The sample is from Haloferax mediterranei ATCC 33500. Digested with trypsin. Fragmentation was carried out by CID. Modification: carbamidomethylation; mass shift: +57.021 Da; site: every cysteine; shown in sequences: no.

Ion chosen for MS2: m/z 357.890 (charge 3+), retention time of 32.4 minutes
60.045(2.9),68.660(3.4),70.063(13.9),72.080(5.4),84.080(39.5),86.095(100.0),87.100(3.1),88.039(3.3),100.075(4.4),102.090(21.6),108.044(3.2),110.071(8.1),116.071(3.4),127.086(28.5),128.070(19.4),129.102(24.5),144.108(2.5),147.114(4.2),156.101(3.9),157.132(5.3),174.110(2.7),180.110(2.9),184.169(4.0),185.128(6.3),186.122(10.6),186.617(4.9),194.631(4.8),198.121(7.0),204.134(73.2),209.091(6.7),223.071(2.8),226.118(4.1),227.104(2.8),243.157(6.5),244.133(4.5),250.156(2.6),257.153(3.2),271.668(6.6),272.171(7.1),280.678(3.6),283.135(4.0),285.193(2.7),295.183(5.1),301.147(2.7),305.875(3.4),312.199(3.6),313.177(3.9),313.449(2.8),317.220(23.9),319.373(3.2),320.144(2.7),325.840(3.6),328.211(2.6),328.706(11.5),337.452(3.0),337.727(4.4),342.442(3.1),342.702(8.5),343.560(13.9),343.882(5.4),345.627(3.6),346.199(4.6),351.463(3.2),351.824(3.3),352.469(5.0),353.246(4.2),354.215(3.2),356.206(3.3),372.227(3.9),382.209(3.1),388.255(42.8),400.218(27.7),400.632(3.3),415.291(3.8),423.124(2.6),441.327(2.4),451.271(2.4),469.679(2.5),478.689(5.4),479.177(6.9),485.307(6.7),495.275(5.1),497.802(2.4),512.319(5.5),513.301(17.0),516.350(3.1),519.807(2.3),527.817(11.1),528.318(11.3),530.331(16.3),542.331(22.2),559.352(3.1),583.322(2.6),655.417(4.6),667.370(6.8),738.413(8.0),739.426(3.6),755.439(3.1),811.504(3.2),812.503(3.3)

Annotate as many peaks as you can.
y(1) +K (147.114), y(2) +G (204.134), y(3) +I (317.220), y(4) +A (388.255), y(4) 2+ (194.631), y(5) +K[Carbamyl] (559.352), b(2) +DK (244.133), b(3) +G (301.147), b(4) +V (400.218), b(5) +I (513.301), b(5) 2+ (257.153), b(6) 2+ +K[Carbamyl] (342.702), b(7) +A (755.439), y(1)-H2O (129.102), y(2)-H2O (186.122), y(5)-NH3 (542.331), y(5)-NH3 2+ (271.668), y(6)-NH3 (655.417), y(6)-NH3 2+ (328.211), y(8)-NH3 (811.504), b(2)-H2O (226.118), b(2)-NH3 (227.104), b(3)-H2O (283.135), b(4)-H2O (382.209), b(6)-NH3 (667.370), b(7)-NH3 (738.413), a(1) (88.039), a(5) (485.307), internal AI-CO (157.132), internal AI (185.128), internal IK[Carbamyl] (285.193), imm V (72.080), imm K-NH3 (84.080), imm L/I (86.095), imm L/I 13C (87.100), y(8)-NH3 13C (812.503)

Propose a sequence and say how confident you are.
1. DKGVIK[Carbamyl]AIGK (prob. 0.90)

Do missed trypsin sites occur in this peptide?
It contains 1, located after K2.

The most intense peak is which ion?
m/z 86.095 = imm L/I; the immonium ion of leucine or isoleucine.

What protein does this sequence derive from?
HEAT repeat domain-containing protein (HFX_1018, I3R3C6), residues 273 to 282.